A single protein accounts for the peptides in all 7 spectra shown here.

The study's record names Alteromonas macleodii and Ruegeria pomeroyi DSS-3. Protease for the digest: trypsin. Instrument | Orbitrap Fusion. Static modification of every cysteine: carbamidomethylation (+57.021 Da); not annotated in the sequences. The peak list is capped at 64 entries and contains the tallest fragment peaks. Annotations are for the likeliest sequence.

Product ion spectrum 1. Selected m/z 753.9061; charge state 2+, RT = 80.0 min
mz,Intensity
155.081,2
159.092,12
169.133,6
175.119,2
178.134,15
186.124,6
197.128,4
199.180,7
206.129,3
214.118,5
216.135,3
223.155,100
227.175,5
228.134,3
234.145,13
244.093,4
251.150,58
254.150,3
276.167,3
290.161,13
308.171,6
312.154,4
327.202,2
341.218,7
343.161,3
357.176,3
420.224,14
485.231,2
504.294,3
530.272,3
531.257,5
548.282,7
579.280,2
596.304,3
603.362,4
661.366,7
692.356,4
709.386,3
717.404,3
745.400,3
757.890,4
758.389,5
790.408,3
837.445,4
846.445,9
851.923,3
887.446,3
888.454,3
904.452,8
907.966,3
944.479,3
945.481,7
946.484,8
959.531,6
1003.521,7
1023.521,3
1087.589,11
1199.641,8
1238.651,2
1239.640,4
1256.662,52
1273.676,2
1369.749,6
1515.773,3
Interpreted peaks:
155.081	internal-GP
159.092	immonium W
169.133	internal-PV-CO
186.124	internal-VN-CO
197.128	internal-PV
214.118	internal-VN
216.135	y2-H2O
223.155	a2
234.145	y2
244.093	internal-NE
251.150	b2
254.150	internal-GPV
290.161	b3-H2O
308.171	b3
343.161	internal-VNE
357.176	internal-NEL
420.224	y3
485.231	internal-NELQ
504.294	b5
530.272	y4-H2O
531.257	y4-NH3
548.282	y4
603.362	b6
661.366	y5
717.404	b7
745.400	precursor-NH3(2+)
790.408	y6
846.445	b8
904.452	y7
959.531	b9
1003.521	y8
1087.589	b10
1199.641	y10
1238.651	y11-H2O
1239.640	y11-NH3
1256.662	y11
1273.676	b11
1369.749	y12
Matches:
1) HIGPVVNELQWSK, confident

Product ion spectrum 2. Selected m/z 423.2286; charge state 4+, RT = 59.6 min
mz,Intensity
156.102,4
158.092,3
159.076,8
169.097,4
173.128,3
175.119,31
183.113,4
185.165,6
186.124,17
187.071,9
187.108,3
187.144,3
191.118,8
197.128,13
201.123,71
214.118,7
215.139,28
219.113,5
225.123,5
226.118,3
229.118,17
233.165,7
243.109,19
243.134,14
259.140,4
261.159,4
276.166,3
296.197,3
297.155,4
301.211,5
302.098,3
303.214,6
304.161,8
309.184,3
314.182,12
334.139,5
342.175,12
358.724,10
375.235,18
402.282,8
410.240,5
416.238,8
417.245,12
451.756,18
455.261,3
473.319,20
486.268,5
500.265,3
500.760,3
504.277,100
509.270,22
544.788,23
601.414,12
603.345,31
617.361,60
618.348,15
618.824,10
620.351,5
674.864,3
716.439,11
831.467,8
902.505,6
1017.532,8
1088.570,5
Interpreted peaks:
158.092	y1-NH3
175.119	y1
243.109	b3
301.211	y5(2+)
302.098	internal-DAD
303.214	y2
314.182	a4
334.139	internal-FAD
342.175	b4
358.724	y6(2+)
402.282	y3
416.238	y7(2+)
451.756	y8(2+)
455.261	b5
473.319	y4
500.265	y9-H2O(2+)
500.760	y9-NH3(2+)
509.270	y9(2+)
544.788	y10(2+)
601.414	y5
674.864	y12(2+)
716.439	y6
831.467	y7
902.505	y8
1017.532	y9
1088.570	y10
Matches:
1) GANVIFADADDKAVKR, confident

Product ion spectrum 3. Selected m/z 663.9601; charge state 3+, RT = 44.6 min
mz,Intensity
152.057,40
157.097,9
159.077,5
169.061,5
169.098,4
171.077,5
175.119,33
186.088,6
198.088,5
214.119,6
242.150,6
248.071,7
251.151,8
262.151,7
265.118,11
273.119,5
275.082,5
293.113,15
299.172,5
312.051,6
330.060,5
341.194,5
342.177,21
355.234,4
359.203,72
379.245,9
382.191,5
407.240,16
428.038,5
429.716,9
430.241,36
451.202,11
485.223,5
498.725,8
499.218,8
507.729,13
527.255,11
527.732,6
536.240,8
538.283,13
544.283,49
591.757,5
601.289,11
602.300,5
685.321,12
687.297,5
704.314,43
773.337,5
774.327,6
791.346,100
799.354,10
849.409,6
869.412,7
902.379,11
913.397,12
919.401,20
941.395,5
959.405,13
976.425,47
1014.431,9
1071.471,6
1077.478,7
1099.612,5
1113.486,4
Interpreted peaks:
157.097	b2
159.077	internal-TG
169.098	internal-AP
175.119	y1
186.088	internal-GQ
248.071	internal-SC
251.151	internal-LH
262.151	y2
273.119	internal-NTG
275.082	internal-CN
341.194	y3-H2O
342.177	y3-NH3
359.203	y3
379.245	a4
382.191	internal-LHM
407.240	b4
430.241	y4
451.202	y8-H2O(2+)
498.725	b9-H2O(2+)
499.218	b9-NH3(2+)
507.729	b9(2+)
527.255	y5-NH3
536.240	b10(2+)
538.283	b5
544.283	y5
591.757	b11-NH3(2+)
685.321	b6
704.314	y6
773.337	y7-H2O
774.327	y7-NH3
791.346	y7
799.354	b7
849.409	b8-CH4SO
902.379	y8-NH3
913.397	b8
919.401	y8
959.405	y9-NH3
976.425	y9
1071.471	b10
1077.478	y10
Matches:
1) GVLHMM[Oxidation]NNTGQSCNAPSR, fairly confident

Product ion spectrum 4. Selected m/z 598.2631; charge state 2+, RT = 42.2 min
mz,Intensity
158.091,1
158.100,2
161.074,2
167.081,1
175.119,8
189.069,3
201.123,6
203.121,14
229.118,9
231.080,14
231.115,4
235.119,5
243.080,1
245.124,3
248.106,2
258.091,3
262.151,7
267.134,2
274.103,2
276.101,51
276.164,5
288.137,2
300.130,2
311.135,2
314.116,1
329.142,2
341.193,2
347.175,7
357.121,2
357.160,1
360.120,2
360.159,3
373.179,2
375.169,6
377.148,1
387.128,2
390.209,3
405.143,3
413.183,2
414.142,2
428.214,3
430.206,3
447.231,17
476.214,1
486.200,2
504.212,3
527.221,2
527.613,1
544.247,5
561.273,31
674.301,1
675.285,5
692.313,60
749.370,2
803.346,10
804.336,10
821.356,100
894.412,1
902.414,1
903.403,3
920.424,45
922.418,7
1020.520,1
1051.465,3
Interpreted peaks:
158.091	y1-NH3
161.074	internal-GM-CO
175.119	y1
189.069	internal-GM
201.123	internal-VE-CO
203.121	internal-MV-CO
229.118	internal-VE
231.115	internal-MV
245.124	y2-NH3
248.106	a3
258.091	b3-H2O
262.151	y2
276.101	b3
288.137	internal-GMV
300.130	internal-NGQ
347.175	a4
357.160	b4-H2O
360.159	internal-MVE
373.179	y3-NH3
375.169	b4
390.209	y3
430.206	y4-NH3
447.231	y4
476.214	a5
486.200	b5-H2O
504.212	b5
544.247	y5-NH3
561.273	y5
674.301	y6-H2O
675.285	y6-NH3
692.313	y6
803.346	y7-H2O
804.336	y7-NH3
821.356	y7
902.414	y8-H2O
903.403	y8-NH3
920.424	y8
1051.465	y9
Matches:
1) SGMVEMNGQSR, confident

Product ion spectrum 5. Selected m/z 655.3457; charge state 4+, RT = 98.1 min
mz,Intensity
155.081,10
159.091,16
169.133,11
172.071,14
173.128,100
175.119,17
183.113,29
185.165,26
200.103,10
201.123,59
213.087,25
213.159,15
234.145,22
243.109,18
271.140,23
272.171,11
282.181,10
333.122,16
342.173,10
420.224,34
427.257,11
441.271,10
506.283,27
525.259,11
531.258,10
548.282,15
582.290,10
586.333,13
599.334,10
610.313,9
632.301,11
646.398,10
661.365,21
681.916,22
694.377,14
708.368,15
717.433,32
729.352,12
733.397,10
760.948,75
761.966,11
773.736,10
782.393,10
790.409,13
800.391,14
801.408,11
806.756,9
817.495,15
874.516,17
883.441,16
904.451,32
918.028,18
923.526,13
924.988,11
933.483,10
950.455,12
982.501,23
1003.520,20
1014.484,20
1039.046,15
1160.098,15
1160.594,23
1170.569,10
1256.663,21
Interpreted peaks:
155.081	internal-GP
159.091	immonium W
172.071	internal-GN
173.128	a2
183.113	b2-H2O
201.123	b2
234.145	y2
243.109	internal-GNA
282.181	b3-H2O
420.224	y3
531.258	y4-NH3
548.282	y4
661.365	y5
773.736	y21(3+)
790.409	y6
806.756	y22(3+)
904.451	y7
924.988	y16(2+)
982.501	y17(2+)
1003.520	y8
1039.046	y18(2+)
1160.098	y21(2+)
1160.594	y21(2+) iso1
1256.663	y11
Matches:
1) VTVGNALDEGRHIGPVVNELQWSK, confident
Likely also present: QAAPDVPLGVMTFEPHPR, 3+, precursor 654.67. Ions: y1 175.119, b2 200.103, b3 271.140, y2 272.171, y4 506.283, b6 582.290, y6 782.393, y7 883.441, y8 1014.484, y10 1170.569

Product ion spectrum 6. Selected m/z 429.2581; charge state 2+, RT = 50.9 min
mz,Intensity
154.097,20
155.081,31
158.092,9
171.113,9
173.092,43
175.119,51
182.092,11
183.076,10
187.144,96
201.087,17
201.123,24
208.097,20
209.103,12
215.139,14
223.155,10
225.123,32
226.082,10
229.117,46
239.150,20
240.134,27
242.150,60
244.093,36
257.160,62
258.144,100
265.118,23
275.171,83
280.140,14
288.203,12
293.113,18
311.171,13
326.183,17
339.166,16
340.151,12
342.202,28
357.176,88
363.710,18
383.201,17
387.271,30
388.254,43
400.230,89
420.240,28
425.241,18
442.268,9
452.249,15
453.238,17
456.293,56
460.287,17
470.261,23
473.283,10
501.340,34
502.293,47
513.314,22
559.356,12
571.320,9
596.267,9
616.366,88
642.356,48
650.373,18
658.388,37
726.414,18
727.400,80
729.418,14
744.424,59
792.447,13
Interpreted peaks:
225.123	b2-NH3
242.150	b2
257.160	y2-H2O
258.144	y2-NH3
275.171	y2
339.166	b3-H2O
340.151	b3-NH3
342.202	internal-DLI
357.176	b3
363.710	y6-H2O(2+)
388.254	y3
442.268	a4
452.249	b4-H2O
453.238	b4-NH3
470.261	b4
501.340	y4
616.366	y5
726.414	y6-H2O
727.400	y6-NH3
744.424	y6
Matches:
1) IQDLIQK, confident
Likely also present: AEYEAAHIPGAR, 3+, precursor 428.88. Ions: y1 175.119, b2 201.087, y4 400.230, y5 513.314, y6 650.373, y8 792.447

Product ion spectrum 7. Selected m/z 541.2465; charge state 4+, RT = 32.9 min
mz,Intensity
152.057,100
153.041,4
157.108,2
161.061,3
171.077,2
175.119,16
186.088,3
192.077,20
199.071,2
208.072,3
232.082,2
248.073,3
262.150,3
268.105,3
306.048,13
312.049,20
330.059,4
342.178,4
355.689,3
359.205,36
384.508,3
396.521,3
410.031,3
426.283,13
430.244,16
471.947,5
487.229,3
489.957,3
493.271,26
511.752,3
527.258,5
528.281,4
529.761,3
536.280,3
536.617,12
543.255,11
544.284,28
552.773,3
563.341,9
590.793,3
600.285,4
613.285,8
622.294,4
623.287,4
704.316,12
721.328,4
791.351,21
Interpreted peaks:
157.108	y1-H2O
175.119	y1
186.088	internal-GQ
262.150	y2
342.178	y3-NH3
355.689	b6(2+)
359.205	y3
426.283	b4
430.244	y4
527.258	y5-NH3
543.255	b9(2+)
544.284	y5
563.341	b5
613.285	b11-H2O(2+)
622.294	b11(2+)
704.316	y6
721.328	b13-NH3(2+)
791.351	y7
Matches:
1) RGVLHM[Oxidation]M[Oxidation]NNTGQSCNAPSR, confident

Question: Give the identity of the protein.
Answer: Aldehyde dehydrogenase family protein (SPO3382, Q5LN30, Ruegeria pomeroyi).

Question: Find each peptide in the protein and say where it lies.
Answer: GANVIFADADDKAVKR (254-269), RGVLHMMNNTGQSCNAPSR (269-287), GVLHMMNNTGQSCNAPSR (270-287), VTVGNALDEGRHIGPVVNELQWSK (309-332), HIGPVVNELQWSK (320-332), IQDLIQK (333-339), SGMVEMNGQSR (431-441).

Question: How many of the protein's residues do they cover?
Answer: Sequence coverage is 16% (76 of 479 residues).